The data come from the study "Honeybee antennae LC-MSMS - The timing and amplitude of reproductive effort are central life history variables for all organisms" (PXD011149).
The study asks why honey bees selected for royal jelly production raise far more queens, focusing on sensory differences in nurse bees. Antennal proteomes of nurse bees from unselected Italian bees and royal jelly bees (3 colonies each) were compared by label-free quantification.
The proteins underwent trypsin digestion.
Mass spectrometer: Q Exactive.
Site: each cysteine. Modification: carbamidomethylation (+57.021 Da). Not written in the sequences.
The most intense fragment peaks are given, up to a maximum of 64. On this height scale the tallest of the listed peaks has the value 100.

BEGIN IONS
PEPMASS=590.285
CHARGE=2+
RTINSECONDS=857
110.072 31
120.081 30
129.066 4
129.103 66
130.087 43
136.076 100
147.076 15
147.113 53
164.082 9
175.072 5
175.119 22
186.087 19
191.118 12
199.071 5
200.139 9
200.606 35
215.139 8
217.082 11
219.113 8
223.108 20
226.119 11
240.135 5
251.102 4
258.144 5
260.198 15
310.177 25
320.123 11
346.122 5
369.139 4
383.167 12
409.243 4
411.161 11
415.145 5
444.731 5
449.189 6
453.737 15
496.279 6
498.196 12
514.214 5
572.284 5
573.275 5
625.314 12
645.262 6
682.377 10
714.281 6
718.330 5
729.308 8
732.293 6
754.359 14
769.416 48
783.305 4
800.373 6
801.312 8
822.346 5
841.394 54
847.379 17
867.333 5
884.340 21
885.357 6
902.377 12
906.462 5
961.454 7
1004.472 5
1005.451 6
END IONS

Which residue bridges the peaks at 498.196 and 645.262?
The observed gap, 147.066, agrees with the residue mass of phenylalanine (F), 147.068.

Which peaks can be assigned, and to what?
y(1) +K = 147.113, y(2) +L = 260.198, y(6) = 682.377, y(7) +S = 769.416, y(8) +H = 906.462, y(8)²⁺ = 453.737, b(4) = 411.161, b(5) +S = 498.196, b(6) +F = 645.262, b(7) +S = 732.293, y(1)-H2O = 129.103, y(1)-NH3 = 130.087, y(8)-H2O²⁺ = 444.731, b(7)-H2O = 714.281, b(8)-H2O = 801.312, a(4) = 383.167, Imm-H = 110.072, Imm-F = 120.081

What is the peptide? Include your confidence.
1. N[Deamidated]GTHSFSSTLK - 0.95

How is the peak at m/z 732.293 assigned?
The peak at m/z 732.293 is b(7): the first 7 residues (NGTHSFS), charge 1+.

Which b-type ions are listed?
b4, b5, b6 and b7.

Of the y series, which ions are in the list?
y1, y2, y6, y7 and y8.

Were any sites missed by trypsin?
None present.